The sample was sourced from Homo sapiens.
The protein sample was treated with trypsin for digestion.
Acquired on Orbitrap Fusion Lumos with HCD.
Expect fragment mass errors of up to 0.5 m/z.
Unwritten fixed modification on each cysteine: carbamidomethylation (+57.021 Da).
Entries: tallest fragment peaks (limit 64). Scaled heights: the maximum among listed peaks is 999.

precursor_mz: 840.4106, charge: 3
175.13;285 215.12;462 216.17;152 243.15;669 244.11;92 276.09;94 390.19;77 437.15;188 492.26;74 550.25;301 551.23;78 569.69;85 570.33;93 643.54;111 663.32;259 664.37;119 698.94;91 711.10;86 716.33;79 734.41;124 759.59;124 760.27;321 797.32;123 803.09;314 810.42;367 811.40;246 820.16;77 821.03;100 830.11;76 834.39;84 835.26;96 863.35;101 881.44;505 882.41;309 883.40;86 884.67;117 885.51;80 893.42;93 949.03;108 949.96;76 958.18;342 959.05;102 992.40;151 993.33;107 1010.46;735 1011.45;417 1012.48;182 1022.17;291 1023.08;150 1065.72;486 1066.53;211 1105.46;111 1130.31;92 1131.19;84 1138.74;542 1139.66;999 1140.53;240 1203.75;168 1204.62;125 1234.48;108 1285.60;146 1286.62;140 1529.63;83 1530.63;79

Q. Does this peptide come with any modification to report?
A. No.

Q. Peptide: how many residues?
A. Residues: 20.

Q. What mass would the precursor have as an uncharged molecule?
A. It is 2518.210 Da, since (m/z − 1.00728) × 3 gives that value.

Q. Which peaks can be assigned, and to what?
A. 175.13 y1, 215.12 a2, 243.15 b2, 390.19 b3, 437.15 y3, 550.25 y4, 551.23 y4 iso1, 569.69 y9++, 643.54 y10++, 663.32 y5, 664.37 y5 iso1, 698.94 y11-H2O++, 716.33 b6-H2O, 734.41 b6, 803.09 y19+++, 810.42 y6, 811.40 y6 iso1, 863.35 y7-H2O, 881.44 y7, 882.41 y7 iso1, 893.42 y14++, 949.03 y15-H2O++, 958.18 y15++, 992.40 y8-H2O, 993.33 y8-H2O iso1, 1010.46 y8, 1011.45 y8 iso1, 1022.17 y16++, 1065.72 y17++, 1105.46 b9, 1138.74 y9 or y18++, 1203.75 y19++, 1234.48 b10, 1285.60 y10, 1286.62 y10 iso1, 1529.63 y12, 1530.63 y12 iso1

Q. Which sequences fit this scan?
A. {"IEFSKEQQDEFKEAFLLFDR": 0.90}